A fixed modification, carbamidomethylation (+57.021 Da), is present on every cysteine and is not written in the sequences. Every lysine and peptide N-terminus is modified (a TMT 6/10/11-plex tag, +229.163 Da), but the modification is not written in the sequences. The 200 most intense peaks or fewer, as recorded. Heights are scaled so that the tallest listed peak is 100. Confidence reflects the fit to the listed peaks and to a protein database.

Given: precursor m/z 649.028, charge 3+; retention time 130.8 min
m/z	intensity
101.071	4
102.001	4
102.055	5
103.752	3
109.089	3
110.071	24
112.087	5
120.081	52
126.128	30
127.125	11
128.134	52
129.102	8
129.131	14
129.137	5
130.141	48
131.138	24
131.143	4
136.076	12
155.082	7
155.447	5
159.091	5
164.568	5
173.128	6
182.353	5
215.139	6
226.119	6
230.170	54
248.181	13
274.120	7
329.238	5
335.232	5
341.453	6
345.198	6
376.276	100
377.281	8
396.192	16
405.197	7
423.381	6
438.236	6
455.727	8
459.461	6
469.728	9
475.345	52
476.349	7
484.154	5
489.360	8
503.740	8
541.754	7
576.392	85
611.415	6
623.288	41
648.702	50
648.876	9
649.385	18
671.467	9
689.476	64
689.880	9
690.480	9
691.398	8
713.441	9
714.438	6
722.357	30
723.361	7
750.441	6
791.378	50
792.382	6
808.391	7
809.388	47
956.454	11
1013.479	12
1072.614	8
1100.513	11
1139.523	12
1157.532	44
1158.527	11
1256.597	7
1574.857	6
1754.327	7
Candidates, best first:
  DYDVSFGSGVLTVK [near certain, 99%]
Chemical formula: C83[13C]8H143N17[15N]2O27
Explained intensity: 72%
Species: Felis catus
Precursor neutral mass: 1944.062 Da
Assignments:
376.276  y1
475.345  y2
576.392  y3
689.476  y4
345.198  b1
623.288  b3
722.357  b4
809.388  b5
956.454  b6
1013.479  b7
1100.513  b8
1157.532  b9
1256.597  b10
671.467  y4-18
791.378  b5-18
1139.523  b9-18
215.139  int(LT)
120.081  imm. F
136.076  imm. Y
230.170  cleaved tag
126.128  reporter ion
127.125  reporter ion
128.134  reporter ion
129.131  reporter ion
129.137  reporter ion
130.141  reporter ion
131.138  reporter ion
131.143  reporter ion
377.281  y1 isotope
476.349  y2 isotope
690.480  y4 isotope
723.361  b4 isotope
792.382  b5-18 isotope
1158.527  b9 isotope

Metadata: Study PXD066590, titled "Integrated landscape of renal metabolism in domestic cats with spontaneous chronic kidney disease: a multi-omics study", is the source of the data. Species of origin: Felis catus. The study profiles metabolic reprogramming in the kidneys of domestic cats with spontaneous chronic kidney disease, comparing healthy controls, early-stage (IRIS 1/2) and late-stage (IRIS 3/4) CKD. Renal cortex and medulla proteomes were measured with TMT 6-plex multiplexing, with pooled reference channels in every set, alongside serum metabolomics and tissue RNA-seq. The sample: material: kidney medulla. Enzymatic digestion was performed using trypsin. The data come from Orbitrap Fusion Lumos.